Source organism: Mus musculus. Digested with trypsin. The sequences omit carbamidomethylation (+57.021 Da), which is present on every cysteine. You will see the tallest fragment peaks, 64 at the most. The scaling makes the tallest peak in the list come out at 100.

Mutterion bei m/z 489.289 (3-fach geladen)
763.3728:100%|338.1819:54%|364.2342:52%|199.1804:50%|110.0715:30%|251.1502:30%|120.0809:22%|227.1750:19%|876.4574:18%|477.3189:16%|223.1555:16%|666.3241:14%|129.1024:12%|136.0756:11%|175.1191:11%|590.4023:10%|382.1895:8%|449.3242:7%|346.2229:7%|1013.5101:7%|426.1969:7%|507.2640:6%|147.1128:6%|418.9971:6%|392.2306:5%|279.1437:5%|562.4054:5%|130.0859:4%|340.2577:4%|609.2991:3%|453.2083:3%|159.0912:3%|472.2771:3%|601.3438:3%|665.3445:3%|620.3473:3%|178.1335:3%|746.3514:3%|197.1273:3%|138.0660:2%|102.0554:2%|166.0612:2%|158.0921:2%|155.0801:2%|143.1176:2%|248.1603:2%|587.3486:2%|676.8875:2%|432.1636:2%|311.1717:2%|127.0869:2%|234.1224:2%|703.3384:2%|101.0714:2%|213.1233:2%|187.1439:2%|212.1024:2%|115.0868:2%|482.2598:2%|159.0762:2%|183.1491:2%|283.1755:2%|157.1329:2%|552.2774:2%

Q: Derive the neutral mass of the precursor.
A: 1464.845 Da [(m/z − 1.00728) × 3].

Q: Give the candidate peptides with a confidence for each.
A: LLLIHLPGGVDYR, 99%

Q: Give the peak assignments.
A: imm(H) = 110.0715, internal-PG-CO = 127.0869, imm(Y) = 136.0756, internal-PG = 155.0801, y1-NH3 = 158.0921, y1 = 175.1191, a2 = 199.1804, internal-PGG = 212.1024, internal-IH-CO = 223.1555, b2 = 227.1750, internal-IH = 251.1502, internal-PGGV = 311.1717, y2 = 338.1819, b3 = 340.2577, internal-LIH = 364.2342, y7 2+ = 382.1895, internal-PGGVD = 426.1969, y3 = 453.2083, internal-LLIH = 477.3189, y9 2+ = 507.2640, y4 = 552.2774, a5 = 562.4054, b5 = 590.4023, y5 = 609.2991, y11 2+ = 620.3473, y6 = 666.3241, y12 2+ = 676.8875, y7-NH3 = 746.3514, y7 = 763.3728, y8 = 876.4574, y9 = 1013.5101